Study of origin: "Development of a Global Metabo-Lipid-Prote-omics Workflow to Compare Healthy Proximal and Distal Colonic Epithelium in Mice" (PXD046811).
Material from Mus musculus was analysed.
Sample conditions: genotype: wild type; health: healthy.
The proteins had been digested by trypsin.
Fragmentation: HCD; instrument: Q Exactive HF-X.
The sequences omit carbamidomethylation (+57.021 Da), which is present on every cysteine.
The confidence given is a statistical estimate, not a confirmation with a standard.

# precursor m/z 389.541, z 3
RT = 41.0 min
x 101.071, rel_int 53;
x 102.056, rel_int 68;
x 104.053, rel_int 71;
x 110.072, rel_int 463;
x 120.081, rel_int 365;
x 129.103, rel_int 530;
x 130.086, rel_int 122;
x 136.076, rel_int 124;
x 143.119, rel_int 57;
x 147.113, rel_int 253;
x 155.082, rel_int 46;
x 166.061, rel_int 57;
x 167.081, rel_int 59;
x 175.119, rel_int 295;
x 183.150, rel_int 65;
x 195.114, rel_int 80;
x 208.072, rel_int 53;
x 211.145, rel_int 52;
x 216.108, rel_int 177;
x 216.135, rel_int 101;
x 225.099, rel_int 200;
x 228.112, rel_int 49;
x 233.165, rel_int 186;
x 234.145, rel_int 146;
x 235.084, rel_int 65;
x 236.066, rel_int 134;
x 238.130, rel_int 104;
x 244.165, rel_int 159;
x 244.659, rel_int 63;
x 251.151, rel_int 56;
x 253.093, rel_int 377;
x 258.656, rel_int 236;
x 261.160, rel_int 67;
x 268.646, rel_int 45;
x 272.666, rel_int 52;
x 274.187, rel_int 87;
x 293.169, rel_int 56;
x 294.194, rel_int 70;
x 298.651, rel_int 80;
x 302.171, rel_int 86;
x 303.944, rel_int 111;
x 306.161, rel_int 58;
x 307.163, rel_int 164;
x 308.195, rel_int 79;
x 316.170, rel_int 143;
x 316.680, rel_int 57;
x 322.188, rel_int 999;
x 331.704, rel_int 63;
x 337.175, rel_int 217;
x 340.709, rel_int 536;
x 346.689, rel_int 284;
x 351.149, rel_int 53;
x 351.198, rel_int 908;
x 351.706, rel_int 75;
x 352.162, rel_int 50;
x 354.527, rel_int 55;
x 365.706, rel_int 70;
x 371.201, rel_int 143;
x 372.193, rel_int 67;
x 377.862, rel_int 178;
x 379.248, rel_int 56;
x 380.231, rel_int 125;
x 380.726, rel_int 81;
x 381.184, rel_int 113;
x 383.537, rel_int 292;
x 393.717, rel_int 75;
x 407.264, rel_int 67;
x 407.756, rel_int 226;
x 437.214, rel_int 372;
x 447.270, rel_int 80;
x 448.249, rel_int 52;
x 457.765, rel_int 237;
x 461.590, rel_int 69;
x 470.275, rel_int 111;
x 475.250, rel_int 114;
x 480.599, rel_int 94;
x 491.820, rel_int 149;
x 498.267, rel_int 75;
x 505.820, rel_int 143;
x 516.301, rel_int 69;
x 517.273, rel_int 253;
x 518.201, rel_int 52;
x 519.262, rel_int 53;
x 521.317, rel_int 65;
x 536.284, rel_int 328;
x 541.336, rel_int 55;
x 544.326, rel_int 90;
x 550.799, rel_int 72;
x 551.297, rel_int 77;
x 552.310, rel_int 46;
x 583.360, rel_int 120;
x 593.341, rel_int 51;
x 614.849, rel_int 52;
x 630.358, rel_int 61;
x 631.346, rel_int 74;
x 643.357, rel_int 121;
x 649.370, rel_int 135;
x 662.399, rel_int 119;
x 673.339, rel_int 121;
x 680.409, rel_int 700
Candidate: DHKLHVDFR
Confidence: very strong, 99%
PTMs: none | Calculated monoisotopic mass: 1165.5992 Da | Intensity explained: 41% | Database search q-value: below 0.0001 | Protein: Small ribosomal subunit protein mS40 (Mrps18b, Q99N84) | Residues: 108-116 | Taxon: Mus musculus | Precursor neutral mass: 1165.601 Da | Residues the ladder does not order: none
Matched peaks: 110.072 [imm. H]; 120.081 [imm. F]; 175.119 [y1]; 225.099 [a2]; 235.084 [b2-H2O]; 253.093 [b2]; 268.646 [y4^2+]; 307.163 [b5-H2O^2+]; 316.170 [b5^2+]; 322.188 [y2]; 337.175 [y5^2+]; 351.198 [y8^3+]; 352.162 [internal-HVD]; 365.706 [b6^2+]; 379.248 [internal-HKL]; 381.184 [b3]; 383.537 [p-H2O^3+]; 393.717 [y6^2+]; 437.214 [y3]; 457.765 [y7^2+]; 516.301 [internal-HKLH]; 519.262 [y4-NH3]; 536.284 [y4]; 673.339 [y5]